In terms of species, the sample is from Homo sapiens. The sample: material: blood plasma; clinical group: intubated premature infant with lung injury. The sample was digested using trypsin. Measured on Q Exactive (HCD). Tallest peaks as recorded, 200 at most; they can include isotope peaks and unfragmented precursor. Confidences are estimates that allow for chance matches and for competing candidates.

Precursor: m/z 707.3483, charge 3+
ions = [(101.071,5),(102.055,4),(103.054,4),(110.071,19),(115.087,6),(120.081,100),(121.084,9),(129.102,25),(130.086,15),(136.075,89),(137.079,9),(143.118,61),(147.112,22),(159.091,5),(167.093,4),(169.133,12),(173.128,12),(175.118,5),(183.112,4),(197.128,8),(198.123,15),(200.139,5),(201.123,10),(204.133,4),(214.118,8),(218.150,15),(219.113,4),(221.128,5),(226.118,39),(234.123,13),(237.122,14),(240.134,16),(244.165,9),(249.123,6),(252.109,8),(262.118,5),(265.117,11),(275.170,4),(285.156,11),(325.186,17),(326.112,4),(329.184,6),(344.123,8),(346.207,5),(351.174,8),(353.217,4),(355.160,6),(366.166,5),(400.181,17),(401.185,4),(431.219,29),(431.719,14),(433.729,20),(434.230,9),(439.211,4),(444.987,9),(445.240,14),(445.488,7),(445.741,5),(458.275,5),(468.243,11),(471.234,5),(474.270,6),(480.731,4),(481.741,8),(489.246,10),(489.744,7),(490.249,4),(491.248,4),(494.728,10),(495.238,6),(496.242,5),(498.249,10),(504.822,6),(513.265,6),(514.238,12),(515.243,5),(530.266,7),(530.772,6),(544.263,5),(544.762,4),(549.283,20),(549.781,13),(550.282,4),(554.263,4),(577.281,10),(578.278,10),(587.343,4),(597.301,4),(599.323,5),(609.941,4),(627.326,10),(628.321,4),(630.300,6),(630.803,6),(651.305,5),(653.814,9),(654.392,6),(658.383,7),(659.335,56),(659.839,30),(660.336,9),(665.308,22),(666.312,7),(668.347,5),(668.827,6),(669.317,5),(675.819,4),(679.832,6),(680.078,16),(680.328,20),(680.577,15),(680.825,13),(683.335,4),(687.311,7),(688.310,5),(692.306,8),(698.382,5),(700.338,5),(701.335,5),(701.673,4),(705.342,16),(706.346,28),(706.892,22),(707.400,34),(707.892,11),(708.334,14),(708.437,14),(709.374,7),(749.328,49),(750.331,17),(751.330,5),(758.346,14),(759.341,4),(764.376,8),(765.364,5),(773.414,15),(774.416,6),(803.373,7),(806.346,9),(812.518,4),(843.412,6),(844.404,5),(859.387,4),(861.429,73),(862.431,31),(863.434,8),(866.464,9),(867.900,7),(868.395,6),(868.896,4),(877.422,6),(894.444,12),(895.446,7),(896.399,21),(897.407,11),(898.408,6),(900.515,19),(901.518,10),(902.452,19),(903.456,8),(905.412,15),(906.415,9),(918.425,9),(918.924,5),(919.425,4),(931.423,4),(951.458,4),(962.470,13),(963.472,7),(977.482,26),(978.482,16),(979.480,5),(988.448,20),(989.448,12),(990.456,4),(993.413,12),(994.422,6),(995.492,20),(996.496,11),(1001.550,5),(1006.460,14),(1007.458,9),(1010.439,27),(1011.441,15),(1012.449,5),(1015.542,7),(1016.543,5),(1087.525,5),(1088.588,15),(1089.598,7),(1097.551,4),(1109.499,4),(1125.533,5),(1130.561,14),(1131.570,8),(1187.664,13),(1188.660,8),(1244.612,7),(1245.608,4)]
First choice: HNVYIN[-17.0265]GITYTPVSSTNEK (likely, 70%)
Measured neutral mass: 2119.023 Da
Explained peaks: E immonium (102.055), H immonium (110.071), y1-H2O (129.102), y1-NH3 (130.086), Y immonium (136.075), Y immonium M+1 (137.079), y1 (147.112), y4-H2O++ (237.122), b2 (252.109), b3 (351.174), internal-TYT (366.166), y8++ (431.219), y8++ M+1 (431.719), b8-NH3++ (439.211), y9++ (481.741), b9-H2O++ (489.246), b9-H2O++ M+1 (489.744), b9-H2O++ M+2 (490.249), y4 (491.248), b9++ (498.249), b4 (514.238), b4 M+1 (515.243), y10-H2O++ (554.263), y5 (578.278), b5 (627.326), b11++ (630.300), b11++ M+1 (630.803), y6 (665.308), y6 M+1 (666.312), parent-H2O+++ (701.335), parent-H2O+++ M+1 (701.673), y7 (764.376), y8-H2O (843.412), y8-NH3 (844.404), y8 (861.429), y8 M+1 (862.431), y8 M+2 (863.434), b8-NH3 (877.422), b8 (894.444), b8 M+1 (895.446), y9 (962.470), y9 M+1 (963.472), b9-H2O (977.482), b9-H2O M+1 (978.482), b9-H2O M+2 (979.480), b9 (995.492), b9 M+1 (996.496), y10 (1125.533)